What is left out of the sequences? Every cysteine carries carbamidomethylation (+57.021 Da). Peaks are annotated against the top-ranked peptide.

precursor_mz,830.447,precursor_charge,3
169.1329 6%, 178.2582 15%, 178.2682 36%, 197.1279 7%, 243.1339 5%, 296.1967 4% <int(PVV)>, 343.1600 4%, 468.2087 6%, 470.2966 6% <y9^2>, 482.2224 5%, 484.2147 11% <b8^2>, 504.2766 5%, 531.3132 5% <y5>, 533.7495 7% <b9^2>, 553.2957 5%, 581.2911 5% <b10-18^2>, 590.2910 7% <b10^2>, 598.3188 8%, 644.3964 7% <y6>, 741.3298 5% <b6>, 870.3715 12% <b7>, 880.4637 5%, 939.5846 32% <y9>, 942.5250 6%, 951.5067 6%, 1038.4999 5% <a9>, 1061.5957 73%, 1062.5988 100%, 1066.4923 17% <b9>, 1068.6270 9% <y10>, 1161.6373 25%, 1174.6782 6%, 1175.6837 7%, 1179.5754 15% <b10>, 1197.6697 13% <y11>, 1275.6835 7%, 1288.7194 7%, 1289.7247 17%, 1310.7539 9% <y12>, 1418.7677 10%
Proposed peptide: AWRDPDEPVLLEEPVVLALAEK
Estimated confidence: fairly confident, 90%
Modifications: none; Elemental formula: C114H181N27O35; Theoretical neutral mass: 2488.3213 Da; Explained intensity: 31%; Backbone bonds with an ion: 10 of 21; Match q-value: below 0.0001; Protein match: Aldo-keto reductase family 1 member A1 (AKR1A1, A0A8I5NMZ8); Protein positions: 219-240; Observed mass: 2488.319 Da
Probably co-isolated: AAVENLPTFLVELSR, 2+, precursor 829.96. Ions: 504.2766 y4 | 598.3188 b6 | 1061.5957 y9 | 1174.6782 y10 | 1288.7194 y11

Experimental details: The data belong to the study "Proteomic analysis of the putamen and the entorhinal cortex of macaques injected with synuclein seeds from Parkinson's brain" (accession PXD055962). Experimental condition: organism: Papio (baboon). enzyme=trypsin. How were the spectra acquired? On Orbitrap Fusion Lumos, using HCD.